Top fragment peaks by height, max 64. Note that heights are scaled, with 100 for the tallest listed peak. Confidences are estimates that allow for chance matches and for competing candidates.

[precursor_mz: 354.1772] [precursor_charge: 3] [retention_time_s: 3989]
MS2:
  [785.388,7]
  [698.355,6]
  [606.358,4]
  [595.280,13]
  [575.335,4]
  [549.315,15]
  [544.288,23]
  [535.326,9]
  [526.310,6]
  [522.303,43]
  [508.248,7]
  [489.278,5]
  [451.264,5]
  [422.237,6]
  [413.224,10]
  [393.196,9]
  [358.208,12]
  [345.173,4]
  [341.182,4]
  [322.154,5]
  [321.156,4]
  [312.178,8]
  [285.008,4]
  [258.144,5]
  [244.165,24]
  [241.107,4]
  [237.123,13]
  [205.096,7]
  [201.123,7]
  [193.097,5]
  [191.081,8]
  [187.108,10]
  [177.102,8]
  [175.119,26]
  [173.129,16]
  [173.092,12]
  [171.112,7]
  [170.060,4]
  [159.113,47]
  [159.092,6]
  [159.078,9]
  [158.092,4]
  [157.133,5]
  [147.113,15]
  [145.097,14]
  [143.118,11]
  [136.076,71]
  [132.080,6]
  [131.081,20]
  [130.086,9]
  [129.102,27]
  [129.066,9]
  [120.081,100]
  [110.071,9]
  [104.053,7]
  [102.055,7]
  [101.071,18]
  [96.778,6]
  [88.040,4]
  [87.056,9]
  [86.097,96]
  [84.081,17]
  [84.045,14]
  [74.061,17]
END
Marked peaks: y1 +R (175.119) | y2 +H (312.178) | y3 +T (413.224) | y4 +L (526.310) | y6 +GD (698.355) | y7 +S (785.388) | y7++ (393.196) | b2 +FG (205.096) | y1-NH3 (158.092) | a2 (177.102) | imm T (74.061) | imm L/I (86.097) | imm D (88.040) | imm H (110.071) | imm F (120.081)
Rank 1: FGASGDLTHR (0.95)
PTMs: none; Precursor error: +0.0 ppm; Observed mass: 1059.510 Da; Cleavage: one end was not made by the enzyme; Stretches of unproven order: F1-G2, G5-D6

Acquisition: Recorded for this sample: organism: Synechococcus; treatment: cyanophage infection. The digestion used trypsin. The instrument was Q Exactive, and the fragmentation method was HCD.